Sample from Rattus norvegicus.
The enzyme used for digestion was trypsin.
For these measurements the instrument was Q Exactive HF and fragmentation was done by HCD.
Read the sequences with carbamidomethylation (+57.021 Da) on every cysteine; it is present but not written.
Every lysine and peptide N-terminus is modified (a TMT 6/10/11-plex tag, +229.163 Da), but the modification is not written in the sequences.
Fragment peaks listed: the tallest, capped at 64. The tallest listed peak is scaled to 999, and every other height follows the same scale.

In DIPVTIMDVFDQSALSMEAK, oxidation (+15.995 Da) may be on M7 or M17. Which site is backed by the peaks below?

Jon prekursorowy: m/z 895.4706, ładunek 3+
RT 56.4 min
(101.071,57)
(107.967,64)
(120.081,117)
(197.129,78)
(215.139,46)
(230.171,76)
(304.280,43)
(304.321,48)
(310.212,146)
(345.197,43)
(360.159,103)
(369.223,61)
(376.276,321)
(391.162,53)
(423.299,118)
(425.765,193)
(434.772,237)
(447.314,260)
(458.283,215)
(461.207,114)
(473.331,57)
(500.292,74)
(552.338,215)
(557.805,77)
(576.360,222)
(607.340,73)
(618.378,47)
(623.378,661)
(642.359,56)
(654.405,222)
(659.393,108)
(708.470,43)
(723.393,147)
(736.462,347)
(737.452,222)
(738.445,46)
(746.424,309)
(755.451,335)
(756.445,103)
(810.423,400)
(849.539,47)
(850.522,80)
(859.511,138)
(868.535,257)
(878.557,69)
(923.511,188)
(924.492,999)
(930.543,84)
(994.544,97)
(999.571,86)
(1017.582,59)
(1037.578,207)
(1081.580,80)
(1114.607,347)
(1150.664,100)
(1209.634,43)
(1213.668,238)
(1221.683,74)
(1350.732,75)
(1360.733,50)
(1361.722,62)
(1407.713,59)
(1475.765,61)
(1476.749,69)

M17 fits y5 at 810.423, b8 at 1114.607 and b9 at 1213.668; the alternative, M7, fails to. The modification lies on M17, hence DIPVTIMDVFDQSALSM[Oxidation]EAK.

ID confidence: 0.99
What each peak is:
mz,ion
101.071,immonium Q
120.081,immonium F
197.129,internal-PV
215.139,internal-TI
230.171,whole tag
310.212,internal-IPV
345.197,b1
360.159,internal-IMD
376.276,y1
391.162,internal-FDQ
447.314,y2
458.283,b2
461.207,internal-TIMD
576.360,y3
654.405,b4
659.393,y4-CH4SO
723.393,y4
746.424,y5-CH4SO
755.451,b5
810.423,y5
850.522,b6-H2O
859.511,y6-CH4SO
868.535,b6
923.511,y6
930.543,y7-CH4SO
994.544,y7
999.571,b7
1017.582,y8-CH4SO
1081.580,y8
1114.607,b8
1209.634,y9
1213.668,b9
1360.733,b10
1475.765,b11